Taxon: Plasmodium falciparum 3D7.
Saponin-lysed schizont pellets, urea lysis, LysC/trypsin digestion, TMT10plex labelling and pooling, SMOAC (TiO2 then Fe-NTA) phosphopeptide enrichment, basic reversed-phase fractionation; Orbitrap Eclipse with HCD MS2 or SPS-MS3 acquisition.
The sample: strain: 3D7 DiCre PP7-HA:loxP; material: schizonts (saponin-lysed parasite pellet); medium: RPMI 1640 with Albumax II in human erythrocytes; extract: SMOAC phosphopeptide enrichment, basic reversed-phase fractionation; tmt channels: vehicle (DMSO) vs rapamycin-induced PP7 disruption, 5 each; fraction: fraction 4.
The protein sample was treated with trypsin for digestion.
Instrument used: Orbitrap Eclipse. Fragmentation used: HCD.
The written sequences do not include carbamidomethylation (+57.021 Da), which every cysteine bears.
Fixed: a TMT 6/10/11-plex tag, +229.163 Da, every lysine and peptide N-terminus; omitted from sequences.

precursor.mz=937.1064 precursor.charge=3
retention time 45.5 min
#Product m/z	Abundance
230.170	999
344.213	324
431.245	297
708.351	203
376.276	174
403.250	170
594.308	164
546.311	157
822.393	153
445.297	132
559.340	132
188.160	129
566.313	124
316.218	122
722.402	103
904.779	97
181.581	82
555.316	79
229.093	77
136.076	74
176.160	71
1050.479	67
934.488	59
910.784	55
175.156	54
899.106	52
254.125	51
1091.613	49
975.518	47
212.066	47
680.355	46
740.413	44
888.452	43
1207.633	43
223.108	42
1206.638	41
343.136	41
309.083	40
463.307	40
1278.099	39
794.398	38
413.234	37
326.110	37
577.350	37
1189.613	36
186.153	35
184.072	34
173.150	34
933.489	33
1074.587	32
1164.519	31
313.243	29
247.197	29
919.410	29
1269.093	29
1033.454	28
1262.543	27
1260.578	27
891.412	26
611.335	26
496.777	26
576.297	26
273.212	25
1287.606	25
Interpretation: NSYNNNNNNNIDVNRYNS(ph)K 99%
Modified residues: phosphorylation on S18
Formula: C107[13C]8H180N35[15N]2O43P
Theoretical neutral mass: 2808.2982 Da
Intensity explained: 72%
Cleavages seen: 8 of 18
From protein: Protein CINCH (PF3D7_0407800, Q9U0K8)
Position in protein: 591-609
Protein's organism: Plasmodium falciparum
Ion assignments: whole tag = 230.170; b1+ = 344.213; b2+ = 431.245; b4+ = 708.351; y1+ = 376.276; a2+ = 403.250; b3+ = 594.308; y7-H3PO4++ = 546.311; b5+ = 822.393; y2-H3PO4+ = 445.297; y3-H3PO4+ = 559.340; a3+ = 566.313; a1+ = 316.218; y4-H3PO4+ = 722.402; int. NN = 229.093; imm. Y = 136.076; b7+ = 1050.479; y7-H3PO4+ = 1091.613; a4+ = 680.355; y13-H3PO4++ = 888.452; y8-H3PO4+ iso1 = 1207.633; y8-H3PO4+ = 1206.638; int. NNN = 343.136; a5+ = 794.398; b2-H2O+ = 413.234; b8+ = 1164.519; b6-NH3+ = 919.410; b7-NH3+ = 1033.454; y6-H3PO4++ = 496.777; b3-H2O+ = 576.297